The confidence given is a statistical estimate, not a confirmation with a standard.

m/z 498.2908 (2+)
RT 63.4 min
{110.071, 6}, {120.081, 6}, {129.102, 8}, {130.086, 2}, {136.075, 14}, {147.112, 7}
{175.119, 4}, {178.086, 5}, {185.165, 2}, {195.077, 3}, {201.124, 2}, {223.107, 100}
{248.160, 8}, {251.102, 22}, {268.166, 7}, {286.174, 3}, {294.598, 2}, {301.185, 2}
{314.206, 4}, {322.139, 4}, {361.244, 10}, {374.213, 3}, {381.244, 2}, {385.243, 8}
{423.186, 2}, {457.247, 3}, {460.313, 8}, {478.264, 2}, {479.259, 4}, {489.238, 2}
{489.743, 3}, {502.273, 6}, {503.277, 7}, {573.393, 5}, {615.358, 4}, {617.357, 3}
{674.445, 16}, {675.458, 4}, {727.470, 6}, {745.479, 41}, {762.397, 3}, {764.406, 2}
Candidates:
- SYATIVLTK	99%
Mods: none
Elemental formula: C46H78N10O14
Precursor mass error: -2.9 ppm
Share of listed intensity explained: 77%
Bonds covered: 7 of 8
Fragment ions: y1-H2O = 129.102 | y1-NH3 = 130.086 | imm(Y) = 136.075 | y1 = 147.112 | a2 = 223.107 | y2 = 248.160 | b2 = 251.102 | internal ATI-H2O = 268.166 | internal ATI = 286.174 | internal TIV = 314.206 | b3 = 322.139 | y3 = 361.244 | internal ATIV = 385.243 | b4 = 423.186 | y4 = 460.313 | y5 = 573.393 | y6 = 674.445 | y7-H2O = 727.470 | y7 = 745.479

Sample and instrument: The sample derives from Cricetulus griseus. Sample conditions: strain: CHO-K1 (monoclonal antibody producing); material: cells; medium: SFM-II; treatment: temperature shift to 31 °C. Protein cleavage by trypsin. Mass spectrometer: Orbitrap Eclipse. Fragmentation method: HCD.